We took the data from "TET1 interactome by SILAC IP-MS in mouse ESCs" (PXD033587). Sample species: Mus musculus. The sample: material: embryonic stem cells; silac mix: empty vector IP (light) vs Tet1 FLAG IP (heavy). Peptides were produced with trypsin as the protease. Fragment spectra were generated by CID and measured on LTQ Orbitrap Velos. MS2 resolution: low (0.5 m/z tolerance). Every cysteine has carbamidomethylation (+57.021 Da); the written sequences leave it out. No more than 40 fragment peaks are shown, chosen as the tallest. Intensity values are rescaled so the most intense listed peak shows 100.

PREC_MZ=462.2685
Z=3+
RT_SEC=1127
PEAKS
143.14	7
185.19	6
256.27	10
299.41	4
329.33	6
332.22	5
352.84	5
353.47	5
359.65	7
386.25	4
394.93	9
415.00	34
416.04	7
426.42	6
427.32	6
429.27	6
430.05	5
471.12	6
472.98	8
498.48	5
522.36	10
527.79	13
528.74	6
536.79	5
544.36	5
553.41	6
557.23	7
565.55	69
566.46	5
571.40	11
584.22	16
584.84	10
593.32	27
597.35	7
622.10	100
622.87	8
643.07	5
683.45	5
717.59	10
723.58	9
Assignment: AALGQGVAPVHTQK[+8.0142] 99%
Mods: a heavy SILAC label on K14
Precursor error: +8.9 ppm
From protein: Treacle protein (Tcof1, O08784)
Taxon: Mus musculus
Observed mass: 1383.784 Da
Stretches of unproven order: P9-K14
Peak assignments: 622.10 is y12^2 | 565.55 is y11^2 | 415.00 is y12^3 | 527.79 is y10-H2O^2 | 256.27 is b3 | 717.59 is y6 | 394.93 is y7^2 | 472.98 is y9^2 | 597.35 is b7 | 143.14 is b2 | 536.79 is y10^2 | 498.48 is b6 | 299.41 is b7^2